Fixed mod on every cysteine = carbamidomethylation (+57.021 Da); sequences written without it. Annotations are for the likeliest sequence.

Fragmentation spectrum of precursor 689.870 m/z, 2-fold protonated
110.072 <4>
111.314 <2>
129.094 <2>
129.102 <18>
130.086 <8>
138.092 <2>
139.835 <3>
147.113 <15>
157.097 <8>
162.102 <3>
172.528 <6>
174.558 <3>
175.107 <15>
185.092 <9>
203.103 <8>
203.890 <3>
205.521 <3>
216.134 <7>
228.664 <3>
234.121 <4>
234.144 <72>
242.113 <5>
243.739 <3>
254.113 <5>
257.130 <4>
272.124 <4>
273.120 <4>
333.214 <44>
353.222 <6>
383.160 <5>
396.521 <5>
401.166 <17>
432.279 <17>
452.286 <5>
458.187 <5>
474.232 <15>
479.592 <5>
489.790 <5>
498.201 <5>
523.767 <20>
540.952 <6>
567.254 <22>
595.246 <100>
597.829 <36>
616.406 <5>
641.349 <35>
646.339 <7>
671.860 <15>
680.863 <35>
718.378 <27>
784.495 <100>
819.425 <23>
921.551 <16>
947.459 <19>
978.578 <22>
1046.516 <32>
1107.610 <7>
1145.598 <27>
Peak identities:
mz,ion
110.072,immonium H
129.102,y1-H2O
130.086,y1-NH3
147.113,y1
157.097,a2
185.092,b2
216.134,y2-H2O
234.144,y2
254.113,b3-H2O
272.124,b3
333.214,y3
383.160,b4-H2O
401.166,b4
432.279,y4
452.286,internal-PAALV
458.187,b5
474.232,b10++
489.790,y10++
523.767,b11++
567.254,a6
595.246,b6
597.829,y12++
616.406,y6
641.349,y13++
680.863,p-H2O++
784.495,y8
921.551,y9
947.459,b10
978.578,y10
1046.516,b11
1107.610,y11
1145.598,b12
Sequence: PSSEGHPAALVVSK
Estimated confidence: 99%
Other candidates: nothing close
PTMs: none | Calculated monoisotopic mass: 1377.7252 Da | Bond coverage: 11 of 13 | Taxon: Homo sapiens | Stretches of unproven order: P7-A8, A9-L10

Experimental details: Origin (species): Homo sapiens. The experiment used HCD for fragmentation.